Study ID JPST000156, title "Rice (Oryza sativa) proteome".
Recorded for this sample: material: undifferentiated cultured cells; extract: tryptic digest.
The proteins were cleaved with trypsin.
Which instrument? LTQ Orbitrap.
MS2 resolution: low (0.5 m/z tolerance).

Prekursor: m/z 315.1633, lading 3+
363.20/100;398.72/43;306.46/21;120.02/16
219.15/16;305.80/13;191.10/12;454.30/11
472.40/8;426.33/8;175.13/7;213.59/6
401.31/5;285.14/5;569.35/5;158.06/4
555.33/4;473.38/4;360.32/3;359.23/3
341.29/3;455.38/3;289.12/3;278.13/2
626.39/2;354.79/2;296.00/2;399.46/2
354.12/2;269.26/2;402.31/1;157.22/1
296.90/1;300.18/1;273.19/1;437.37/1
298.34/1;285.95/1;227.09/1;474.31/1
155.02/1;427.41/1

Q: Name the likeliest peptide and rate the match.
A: FAVAEHNR (very strong)

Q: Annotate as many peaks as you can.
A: imm F 120.02, y1 175.13, a2 191.10, b2 219.15, y4++ 278.13, y2 289.12, y6++ 363.20, y7++ 398.72, y3 426.33, y3 isotope 427.41, y4 555.33, y5 626.39

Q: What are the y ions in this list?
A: y1, y2, y3, y4, y5, y6 and y7.

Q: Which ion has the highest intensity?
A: For m/z 363.20, the assignment is y6++: the last 6 residues (VAEHNR), charge 2+.

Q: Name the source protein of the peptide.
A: Cysteine proteinase inhibitor 10 (Os04g0350100, P0C579), residues 60 to 67.